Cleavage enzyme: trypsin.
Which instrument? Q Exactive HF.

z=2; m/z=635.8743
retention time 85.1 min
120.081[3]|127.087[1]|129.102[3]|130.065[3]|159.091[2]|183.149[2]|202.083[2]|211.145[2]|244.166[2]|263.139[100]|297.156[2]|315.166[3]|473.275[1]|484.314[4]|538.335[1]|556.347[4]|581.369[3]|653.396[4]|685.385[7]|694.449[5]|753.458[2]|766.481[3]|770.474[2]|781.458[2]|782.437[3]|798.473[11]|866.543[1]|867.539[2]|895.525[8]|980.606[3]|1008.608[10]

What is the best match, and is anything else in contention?
NSLKIEIPLPF
ID confidence: 0.99

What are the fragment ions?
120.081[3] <immonium F>|127.087[1] <none>|129.102[3] <none>|130.065[3] <none>|159.091[2] <none>|183.149[2] <internal IP-CO>|202.083[2] <b2>|211.145[2] <internal IP>|244.166[2] <none>|263.139[100] <y2>|297.156[2] <b3-H2O>|315.166[3] <b3>|473.275[1] <y4>|484.314[4] <internal LKIE>|538.335[1] <b5-H2O>|556.347[4] <b5>|581.369[3] <none>|653.396[4] <none>|685.385[7] <b6>|694.449[5] <none>|753.458[2] <none>|766.481[3] <none>|770.474[2] <a7>|781.458[2] <none>|782.437[3] <none>|798.473[11] <b7>|866.543[1] <none>|867.539[2] <none>|895.525[8] <b8>|980.606[3] <none>|1008.608[10] <b9>

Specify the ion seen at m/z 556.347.
The peak at m/z 556.347 is b5: the first 5 residues (NSLKI), charge 1+.